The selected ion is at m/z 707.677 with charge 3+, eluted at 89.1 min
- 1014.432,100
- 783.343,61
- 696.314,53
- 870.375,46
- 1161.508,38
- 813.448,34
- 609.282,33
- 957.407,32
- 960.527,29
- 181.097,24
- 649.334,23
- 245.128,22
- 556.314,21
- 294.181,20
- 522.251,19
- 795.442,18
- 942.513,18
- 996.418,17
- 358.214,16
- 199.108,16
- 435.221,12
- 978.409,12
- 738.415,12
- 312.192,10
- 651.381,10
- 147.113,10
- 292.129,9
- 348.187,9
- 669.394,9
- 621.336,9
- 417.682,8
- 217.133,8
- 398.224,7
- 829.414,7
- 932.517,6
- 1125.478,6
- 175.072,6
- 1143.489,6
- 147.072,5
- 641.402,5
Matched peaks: {"y1": 147.113, "int. SS": 175.072, "b2-H2O": 181.097, "b2": 199.108, "int. PF-CO": 217.133, "int. PF": 245.128, "int. SGF": 292.129, "b3-H2O": 294.181, "b3": 312.192, "y3": 348.187, "int. IPF": 358.214, "y4": 435.221, "y5": 522.251, "b5": 556.314, "y6": 609.282, "a6": 641.402, "int. PFLSGF": 649.334, "b6-H2O": 651.381, "b6": 669.394, "y7": 696.314, "b7-H2O": 738.415, "y8": 783.343, "b8-H2O": 795.442, "b8": 813.448, "y9": 870.375, "a9": 932.517, "b9-H2O": 942.513, "y10": 957.407, "b9": 960.527, "y11-H2O": 996.418, "y11": 1014.432, "y12-H2O": 1143.489, "y12": 1161.508}
Possible sequences:
1) PTIPFLSGFFGSSSSSSSSNK	99%
Calculated monoisotopic mass: 2120.0062 Da; Bond coverage: 16 of 20; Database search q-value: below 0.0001; Source protein: Peptide-methionine (R)-S-oxide reductase (SMACR_06318, A0A8S9A182); Position in protein: 45-65; Neutral mass: 2120.009 Da; Peptide ends: one end was not made by the enzyme

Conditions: Organism of origin: Sordaria macrospora. Conditions of this sample: strain: R19027 (wild type); genotype: wild type; genome: PRJNA391581; material: mycelium; time: 7 days; medium: BMM liquid medium; method: trypsin digestion, pH 8. For digestion, trypsin was used.